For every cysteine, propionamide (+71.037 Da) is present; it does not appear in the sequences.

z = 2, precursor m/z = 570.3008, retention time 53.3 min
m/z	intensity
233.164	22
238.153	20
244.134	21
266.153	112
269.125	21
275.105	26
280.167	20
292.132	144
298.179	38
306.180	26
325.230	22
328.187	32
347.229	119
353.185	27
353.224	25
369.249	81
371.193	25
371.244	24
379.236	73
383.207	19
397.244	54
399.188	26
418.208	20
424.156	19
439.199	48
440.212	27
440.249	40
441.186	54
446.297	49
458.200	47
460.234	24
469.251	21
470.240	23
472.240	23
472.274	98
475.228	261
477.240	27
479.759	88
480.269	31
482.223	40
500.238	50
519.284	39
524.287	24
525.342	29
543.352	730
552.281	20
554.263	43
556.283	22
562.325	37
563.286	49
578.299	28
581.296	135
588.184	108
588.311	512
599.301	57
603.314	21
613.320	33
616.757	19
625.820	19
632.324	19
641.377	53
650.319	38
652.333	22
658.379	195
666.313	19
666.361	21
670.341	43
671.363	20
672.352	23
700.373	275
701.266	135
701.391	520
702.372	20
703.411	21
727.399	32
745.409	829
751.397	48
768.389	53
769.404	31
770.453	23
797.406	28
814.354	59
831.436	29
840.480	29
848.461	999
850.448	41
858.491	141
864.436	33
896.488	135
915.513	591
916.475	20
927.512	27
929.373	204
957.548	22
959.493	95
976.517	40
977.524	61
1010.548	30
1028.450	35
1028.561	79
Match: YQFLLGNER
Reliability: firm, 99%
Intensity explained: 32%
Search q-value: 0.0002
Protein: Vacuolar protein sorting-associated protein 52 homolog (VPS52, Q8N1B4)
Position in protein: 270-278
Peptide ends: one end was not made by the enzyme
Order not shown by the fragments: N7-R9
Peak assignments:
  848.461 y7
  701.391 y6
  588.311 y5
  475.228 y4
  292.132 b2
  959.493 y8-NH3
  479.759 y8-H2O++
  439.199 b3
  458.200 y4-NH3
  976.517 y8
  831.436 y7-NH3
  275.105 b2-NH3
  524.287 a4
  418.208 y3
  552.281 b4

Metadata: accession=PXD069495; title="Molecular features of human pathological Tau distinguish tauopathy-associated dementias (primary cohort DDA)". Sample source (organism): Homo sapiens. Conditions of this sample: material: cerebral cortex; clinical group: Alzheimer disease; extract: sarkosyl-insoluble fraction. Digestion enzyme: trypsin. The peptides were measured on timsTOF Pro.